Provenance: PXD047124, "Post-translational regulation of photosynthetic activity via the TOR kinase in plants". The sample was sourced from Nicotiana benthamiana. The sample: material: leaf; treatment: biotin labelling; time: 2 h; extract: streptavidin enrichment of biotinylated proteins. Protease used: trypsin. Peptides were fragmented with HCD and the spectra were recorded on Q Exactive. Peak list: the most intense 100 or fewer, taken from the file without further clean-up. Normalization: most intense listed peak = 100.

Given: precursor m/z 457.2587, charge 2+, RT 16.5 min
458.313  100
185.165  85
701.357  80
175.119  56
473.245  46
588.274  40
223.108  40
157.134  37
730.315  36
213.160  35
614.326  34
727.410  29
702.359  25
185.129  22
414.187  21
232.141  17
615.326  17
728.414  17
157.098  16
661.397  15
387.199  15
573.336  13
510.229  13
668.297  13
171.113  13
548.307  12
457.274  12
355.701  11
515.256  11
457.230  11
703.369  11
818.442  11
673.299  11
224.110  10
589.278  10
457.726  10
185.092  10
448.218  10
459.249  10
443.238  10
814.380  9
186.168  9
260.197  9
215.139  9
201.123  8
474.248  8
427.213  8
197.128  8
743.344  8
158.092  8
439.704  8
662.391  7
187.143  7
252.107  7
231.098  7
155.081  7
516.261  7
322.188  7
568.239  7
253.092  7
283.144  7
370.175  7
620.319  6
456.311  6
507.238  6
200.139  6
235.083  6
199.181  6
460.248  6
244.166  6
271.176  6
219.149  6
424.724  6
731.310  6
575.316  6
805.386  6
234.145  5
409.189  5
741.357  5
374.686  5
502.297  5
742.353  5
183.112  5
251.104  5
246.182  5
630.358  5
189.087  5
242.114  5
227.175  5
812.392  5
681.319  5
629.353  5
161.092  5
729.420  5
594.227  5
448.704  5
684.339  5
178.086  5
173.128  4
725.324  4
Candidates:
1) VILDGGPSR | probable, 90%
2) VLLDGGPSR | unlikely, 5%
Mass alone cannot separate the I and L versions.
PTMs: none
Elemental formula: C39H68N12O13
Calculated monoisotopic mass: 912.5029 Da
Error: -0.0 ppm
Matched intensity: 31%
Bond coverage: 4 of 8
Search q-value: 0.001
Observed mass: 912.503 Da
Order not shown by the fragments: V1-I2, G5-S8
Labelled peaks (best match):
y1-NH3: 158.092
y1: 175.119
a2: 185.165
a2 13C: 186.168
b2: 213.160
internal GPS: 242.114
y5: 473.245
y5 13C: 474.248
y6: 588.274
y6 13C: 589.278
y7: 701.357
y7 13C: 702.359
y7 13C2: 703.369
Probable second peptide in the scan: ETHEAIAIAM[Oxidation]NR (3+, m/z 457.89): b2 231.098, y4 507.238, b5 568.239, y5 620.319, b6 681.319